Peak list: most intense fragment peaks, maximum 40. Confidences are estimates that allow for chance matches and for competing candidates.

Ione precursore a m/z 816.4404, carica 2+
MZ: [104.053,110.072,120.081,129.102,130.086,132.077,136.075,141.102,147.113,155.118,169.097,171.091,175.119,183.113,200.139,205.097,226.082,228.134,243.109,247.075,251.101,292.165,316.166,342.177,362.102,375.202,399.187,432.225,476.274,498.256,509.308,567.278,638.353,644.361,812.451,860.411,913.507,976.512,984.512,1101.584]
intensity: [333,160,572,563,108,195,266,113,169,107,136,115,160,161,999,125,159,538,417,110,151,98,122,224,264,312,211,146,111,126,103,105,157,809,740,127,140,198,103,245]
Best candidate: NLFGVSTTPAPATEVK
Certainty: near certain
Mods: none | Error: +5.9 ppm | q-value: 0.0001 | Neutral mass: 1630.866 Da | Order not shown by the fragments: N1-L2, S6-T7, P9-A10, P11-A12, T13-V15
Assigned peaks: immonium F = 120.081, y1-H2O = 129.102, y1-NH3 = 130.086, internal PA-CO = 141.102, y1 = 147.113, internal PA = 169.097, a2 = 200.139, internal FG = 205.097, b2 = 228.134, b3 = 375.202, internal PATE = 399.187, b4 = 432.225, y4 = 476.274, internal PATEV = 498.256, internal PAPATE = 567.278, y6 = 644.361, y8 = 812.451, y9 = 913.507, y11 = 1101.584

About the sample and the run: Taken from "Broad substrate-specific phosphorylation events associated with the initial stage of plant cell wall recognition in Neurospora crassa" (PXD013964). Biological source: Neurospora crassa. Sample details: strain: FGSC 2489; genotype: wild type; medium: Vogel's salts, pre-grown on 2% sucrose; treatment: glucomannodextrins; dose: 2 mM; time: 2 minute. Digest: trypsin. Spectrometer: Q Exactive.